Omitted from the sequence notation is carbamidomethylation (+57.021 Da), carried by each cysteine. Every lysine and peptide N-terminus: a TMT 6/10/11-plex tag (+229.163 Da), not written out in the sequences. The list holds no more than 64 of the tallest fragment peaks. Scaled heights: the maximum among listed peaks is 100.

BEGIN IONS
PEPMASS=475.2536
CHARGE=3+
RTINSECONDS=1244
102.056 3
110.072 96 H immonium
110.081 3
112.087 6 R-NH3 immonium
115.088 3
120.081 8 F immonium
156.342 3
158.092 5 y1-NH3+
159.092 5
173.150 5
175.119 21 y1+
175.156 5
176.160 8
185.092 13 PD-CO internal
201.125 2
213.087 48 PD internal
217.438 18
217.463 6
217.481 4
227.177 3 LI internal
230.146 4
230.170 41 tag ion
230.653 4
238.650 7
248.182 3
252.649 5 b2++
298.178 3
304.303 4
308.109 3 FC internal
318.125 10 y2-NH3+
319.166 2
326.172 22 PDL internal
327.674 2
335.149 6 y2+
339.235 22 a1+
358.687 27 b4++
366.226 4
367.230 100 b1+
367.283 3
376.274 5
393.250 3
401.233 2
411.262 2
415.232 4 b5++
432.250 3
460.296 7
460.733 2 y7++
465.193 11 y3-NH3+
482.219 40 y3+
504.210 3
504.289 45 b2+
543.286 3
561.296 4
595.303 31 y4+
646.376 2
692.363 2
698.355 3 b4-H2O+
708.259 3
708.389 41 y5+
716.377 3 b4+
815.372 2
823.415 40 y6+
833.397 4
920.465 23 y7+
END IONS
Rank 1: HHPDLIFCR, 99%
Modifications: only the fixed ones | Error: -0.3 ppm | Explained intensity: 82% | Bond coverage: 8 of 8 | From protein: PHD finger-like domain-containing protein 5A (Phf5a, P83871) | Location: 4-12 | Measured neutral mass: 1422.739 Da

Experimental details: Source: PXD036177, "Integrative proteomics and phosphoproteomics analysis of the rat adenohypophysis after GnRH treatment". The sample was sourced from Rattus norvegicus. Sample conditions: material: adenohypophysis; multiplexed conditions: negative control and GnRH (gonadorelin) treated. Proteolytic enzyme: trypsin. The instrument was Q Exactive HF, and the fragmentation method was HCD.